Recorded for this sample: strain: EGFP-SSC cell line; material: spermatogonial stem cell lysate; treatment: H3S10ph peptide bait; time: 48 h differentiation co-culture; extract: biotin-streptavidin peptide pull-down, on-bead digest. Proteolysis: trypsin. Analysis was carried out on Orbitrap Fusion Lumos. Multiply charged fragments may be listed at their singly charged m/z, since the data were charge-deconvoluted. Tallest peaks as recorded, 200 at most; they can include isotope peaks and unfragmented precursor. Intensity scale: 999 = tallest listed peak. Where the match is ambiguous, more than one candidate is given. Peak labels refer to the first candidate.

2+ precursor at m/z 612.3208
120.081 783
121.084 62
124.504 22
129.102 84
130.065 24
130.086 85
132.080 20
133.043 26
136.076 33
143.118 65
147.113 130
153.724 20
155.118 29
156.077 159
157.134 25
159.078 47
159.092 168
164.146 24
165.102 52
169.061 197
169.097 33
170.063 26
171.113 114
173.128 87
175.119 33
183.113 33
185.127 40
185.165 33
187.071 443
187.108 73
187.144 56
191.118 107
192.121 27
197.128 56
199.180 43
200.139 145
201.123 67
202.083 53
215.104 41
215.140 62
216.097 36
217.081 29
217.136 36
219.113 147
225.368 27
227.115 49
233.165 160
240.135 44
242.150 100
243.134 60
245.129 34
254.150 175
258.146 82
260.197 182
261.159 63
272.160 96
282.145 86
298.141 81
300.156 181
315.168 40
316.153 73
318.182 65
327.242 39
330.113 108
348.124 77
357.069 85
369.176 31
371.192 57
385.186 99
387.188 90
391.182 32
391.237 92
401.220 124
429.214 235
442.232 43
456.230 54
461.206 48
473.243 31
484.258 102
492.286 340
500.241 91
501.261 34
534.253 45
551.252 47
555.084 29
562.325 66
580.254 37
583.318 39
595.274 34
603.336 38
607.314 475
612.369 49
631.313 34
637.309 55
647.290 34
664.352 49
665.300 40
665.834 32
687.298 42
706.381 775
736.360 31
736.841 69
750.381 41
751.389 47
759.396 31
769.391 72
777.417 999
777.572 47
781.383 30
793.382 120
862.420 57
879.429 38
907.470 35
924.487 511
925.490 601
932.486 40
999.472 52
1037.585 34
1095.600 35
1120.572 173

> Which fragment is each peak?
ion	m/z
y7	777.417
imm(F)	120.081
y6	706.381
y8 M+1	925.490
y8	924.487
y5	607.314
b2	187.071
y4	492.286
b4-H2O	429.214
b2-H2O	169.061
y2	260.197
b3	300.156
int IF-CO	233.165
int FA	219.113
y1	147.113
int GI	171.113
int DTM-H2O	330.113
int FA-CO	191.118
a3	272.160
y3	391.237
int AVDT	387.188
b3-H2O	282.145
y1-NH3	130.086
y1-H2O	129.102
int VDT-H2O	298.141
int DTM	348.124
int VDT	316.153
int VD-CO	187.108
int GI-CO	143.118
int GIF	318.182
int IF	261.159
imm(F) M+1	121.084
int DTML	461.206
a2	159.078
int VD	215.104
y8-NH3	907.470
int DT	217.081
int FA-CO M+1	192.121
b2-H2O M+1	170.063

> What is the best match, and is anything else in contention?
EGIFAVDTMLK
How sure: very strong
Alternatives: none

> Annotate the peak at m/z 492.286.
That peak, m/z 492.286, is y4: the last 4 residues (TMLK), charge 1+.

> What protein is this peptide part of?
E3 ubiquitin-protein ligase TRIP12 (Trip12, G5E870), residues 747 to 757.